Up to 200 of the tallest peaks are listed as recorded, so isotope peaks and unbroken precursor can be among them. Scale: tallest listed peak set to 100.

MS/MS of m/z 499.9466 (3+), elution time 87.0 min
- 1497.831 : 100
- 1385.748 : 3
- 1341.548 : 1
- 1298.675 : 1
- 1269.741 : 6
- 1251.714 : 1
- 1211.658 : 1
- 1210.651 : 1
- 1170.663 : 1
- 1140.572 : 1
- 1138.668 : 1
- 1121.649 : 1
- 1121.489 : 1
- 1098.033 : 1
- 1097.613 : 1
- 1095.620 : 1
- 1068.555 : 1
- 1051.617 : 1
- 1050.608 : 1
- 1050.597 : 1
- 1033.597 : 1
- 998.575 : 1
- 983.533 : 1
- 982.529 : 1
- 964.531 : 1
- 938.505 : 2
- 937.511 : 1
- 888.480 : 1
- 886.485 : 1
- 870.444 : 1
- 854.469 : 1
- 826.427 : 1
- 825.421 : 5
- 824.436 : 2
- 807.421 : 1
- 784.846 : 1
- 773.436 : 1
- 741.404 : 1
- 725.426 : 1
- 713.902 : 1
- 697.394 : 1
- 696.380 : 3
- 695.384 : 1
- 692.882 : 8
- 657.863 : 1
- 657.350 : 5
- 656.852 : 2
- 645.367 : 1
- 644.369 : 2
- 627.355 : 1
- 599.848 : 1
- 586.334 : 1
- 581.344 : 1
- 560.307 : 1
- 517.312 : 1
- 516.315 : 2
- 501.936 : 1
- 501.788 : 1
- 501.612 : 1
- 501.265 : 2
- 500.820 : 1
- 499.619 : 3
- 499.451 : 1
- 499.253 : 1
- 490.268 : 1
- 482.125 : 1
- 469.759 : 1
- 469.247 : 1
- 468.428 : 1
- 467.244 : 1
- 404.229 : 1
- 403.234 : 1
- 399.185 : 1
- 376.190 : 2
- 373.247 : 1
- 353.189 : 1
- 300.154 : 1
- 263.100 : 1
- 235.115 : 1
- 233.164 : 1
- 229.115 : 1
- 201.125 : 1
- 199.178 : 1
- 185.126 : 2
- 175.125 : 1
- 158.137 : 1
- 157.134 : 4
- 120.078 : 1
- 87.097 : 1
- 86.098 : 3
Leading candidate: LDVQRLEQLIDR (high)
PTMs: none
Precursor mass error: -8.7 ppm
Matched intensity: 66%
Bonds covered: 8 of 11
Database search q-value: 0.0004
Observed mass: 1496.818 Da
Order taken from the database: Q4-R5, I10-R12
Interpreted peaks: 86.098 = immonium L/I, 201.125 = a_2, 229.115 = b_2, 403.234 = y_3, 516.315 = y_4, 627.355 = y_5-NH3, 644.369 = y_5, 692.882 = y_11++, 725.426 = b_6, 854.469 = b_7, 886.485 = y_7, 964.531 = b_8-H2O, 982.529 = b_8, 983.533 = b_8 isotope, 1095.620 = b_9, 1170.663 = y_9, 1251.714 = y_10-H2O, 1269.741 = y_10, 1497.831 = p

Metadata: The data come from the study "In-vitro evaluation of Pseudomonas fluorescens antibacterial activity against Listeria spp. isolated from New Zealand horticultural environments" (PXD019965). This one is from Pseudomonas fluorescens. Pseudomonas fluorescens isolates from an apple packhouse that inhibit Listeria on solid media were profiled by whole-cell lysate proteomics to compare secretion system proteins, especially the type VI secretion system, among strains. Four strains were analysed. Conditions of this sample: material: cells; medium: BHI broth; time: 24 h growth; extract: whole-cell lysate, tryptic digest. The proteins had been digested by trypsin. Acquisition was done on TripleTOF 6600.